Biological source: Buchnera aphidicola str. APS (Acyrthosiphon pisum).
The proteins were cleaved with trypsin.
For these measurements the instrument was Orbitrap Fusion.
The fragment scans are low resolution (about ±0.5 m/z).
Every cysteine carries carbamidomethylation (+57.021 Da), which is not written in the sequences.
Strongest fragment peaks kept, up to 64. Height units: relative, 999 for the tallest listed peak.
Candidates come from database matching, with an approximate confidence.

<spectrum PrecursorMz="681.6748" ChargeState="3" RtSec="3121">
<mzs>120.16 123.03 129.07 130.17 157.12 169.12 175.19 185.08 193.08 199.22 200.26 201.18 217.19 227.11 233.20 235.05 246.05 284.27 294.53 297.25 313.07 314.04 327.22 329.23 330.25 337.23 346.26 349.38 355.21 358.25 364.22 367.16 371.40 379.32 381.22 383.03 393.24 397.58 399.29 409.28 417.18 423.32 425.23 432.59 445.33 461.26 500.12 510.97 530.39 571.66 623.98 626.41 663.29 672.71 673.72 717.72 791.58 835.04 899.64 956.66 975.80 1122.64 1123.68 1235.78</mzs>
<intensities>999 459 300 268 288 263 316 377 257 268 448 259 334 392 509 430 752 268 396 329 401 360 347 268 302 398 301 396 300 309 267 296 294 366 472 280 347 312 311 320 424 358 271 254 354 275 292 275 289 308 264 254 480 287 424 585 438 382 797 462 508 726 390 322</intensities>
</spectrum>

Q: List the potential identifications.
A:
* MNESFAQLFEESLKEIK [0.99]

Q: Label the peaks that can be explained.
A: {"F immonium": 120.16, "b2": 246.05, "y3-H2O": 371.40, "b8++": 461.26, "y6": 717.72, "y13++": 791.58, "y14++": 835.04, "y15++": 899.64, "y16++": 956.66, "y8": 975.80, "y9": 1122.64, "y9 iso1": 1123.68, "y10": 1235.78}